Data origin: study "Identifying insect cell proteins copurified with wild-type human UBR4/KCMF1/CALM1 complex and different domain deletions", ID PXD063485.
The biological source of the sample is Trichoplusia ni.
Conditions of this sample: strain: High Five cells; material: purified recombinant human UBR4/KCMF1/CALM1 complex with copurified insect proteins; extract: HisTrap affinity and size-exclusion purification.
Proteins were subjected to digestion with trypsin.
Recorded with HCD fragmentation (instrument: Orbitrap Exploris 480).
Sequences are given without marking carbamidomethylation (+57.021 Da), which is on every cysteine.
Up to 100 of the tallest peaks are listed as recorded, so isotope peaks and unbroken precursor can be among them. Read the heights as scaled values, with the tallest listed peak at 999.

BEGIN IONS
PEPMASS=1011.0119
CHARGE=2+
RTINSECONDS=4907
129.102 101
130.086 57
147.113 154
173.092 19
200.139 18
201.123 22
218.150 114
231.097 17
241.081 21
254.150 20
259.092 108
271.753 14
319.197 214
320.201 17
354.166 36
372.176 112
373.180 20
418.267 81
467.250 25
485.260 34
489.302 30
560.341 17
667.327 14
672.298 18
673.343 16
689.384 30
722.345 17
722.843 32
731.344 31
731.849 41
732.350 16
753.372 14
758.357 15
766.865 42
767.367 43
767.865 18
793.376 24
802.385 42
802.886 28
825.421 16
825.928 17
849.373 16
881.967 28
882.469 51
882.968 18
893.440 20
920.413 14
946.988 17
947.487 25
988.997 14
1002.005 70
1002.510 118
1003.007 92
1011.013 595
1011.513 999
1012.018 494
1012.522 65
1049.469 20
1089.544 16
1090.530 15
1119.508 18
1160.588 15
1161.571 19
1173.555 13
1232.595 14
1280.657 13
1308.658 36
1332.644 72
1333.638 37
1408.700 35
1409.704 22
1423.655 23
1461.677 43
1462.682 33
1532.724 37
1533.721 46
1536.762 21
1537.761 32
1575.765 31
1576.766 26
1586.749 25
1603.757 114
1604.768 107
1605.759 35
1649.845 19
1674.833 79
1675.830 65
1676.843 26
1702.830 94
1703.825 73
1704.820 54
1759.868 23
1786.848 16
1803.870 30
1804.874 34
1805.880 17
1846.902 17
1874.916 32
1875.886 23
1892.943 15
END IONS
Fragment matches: 147.11 y1 | 218.15 y2 | 319.20 y3 | 418.27 y4 | 489.30 y5 | 560.34 y6 | 689.38 y7 | 1089.54 y10 | 1160.59 y11 | 1408.70 y13 | 1536.76 y14 | 1649.85 y15 | 825.42 y15^2+ | 881.97 y16^2+ | 259.09 b2 | 372.18 b3 | 485.26 b4 | 1332.64 b11 | 1461.68 b12 | 731.34 b12^2+ | 1532.72 b13 | 766.87 b13^2+ | 1603.76 b14 | 802.39 b14^2+ | 1702.83 b15 | 1803.87 b16 | 1874.92 b17 | 129.10 y1-H2O | 130.09 y1-NH3 | 200.14 y2-H2O | 201.12 y2-NH3 | 241.08 b2-H2O | 354.17 b3-H2O | 467.25 b4-H2O | 722.35 b12-H2O^2+ | 722.84 b12-NH3^2+ | 758.36 b13-NH3^2+ | 1586.75 b14-NH3 | 793.38 b14-H2O^2+ | 1786.85 b16-NH3 | 893.44 b16-H2O^2+ | 231.10 a2 | 1575.77 a14 | 1674.83 a15 | 1002.01 precursor-H2O^2+ | 1002.51 precursor-NH3^2+ | 1011.01 precursor^2+ | 173.09 internal TA | 320.20 y3 M+1 | 373.18 b3 M+1 | 731.85 b12^2+ M+1 | 732.35 b12^2+ M+2 | 767.37 b13^2+ M+1 | 767.87 b13^2+ M+2 | 802.89 b14^2+ M+1 | 825.93 y15^2+ M+1 | 882.47 y16^2+ M+1 | 882.97 y16^2+ M+2 | 1003.01 precursor-NH3^2+ M+1 | 1011.51 precursor^2+ M+1 | 1012.02 precursor^2+ M+2 | 1012.52 precursor^2+ M+3 | 1333.64 b11 M+1 | 1409.70 y13 M+1 | 1462.68 b12 M+1 | 1533.72 b13 M+1 | 1537.76 y14 M+1 | 1576.77 a14 M+1 | 1604.77 b14 M+1 | 1605.76 b14 M+2 | 1675.83 a15 M+1 | 1676.84 a15 M+2 | 1703.83 b15 M+1 | 1704.82 b15 M+2 | 1804.87 b16 M+1 | 1805.88 b16 M+2
Possible identities:
  EELLQTFAREDEAAVTAK, near certain, 99%
Monoisotopic mass: 2020.0113 Da | From protein: Ribosomal protein L19 (LOC113496638, A0A7E5VTX2) | Measured neutral mass: 2020.009 Da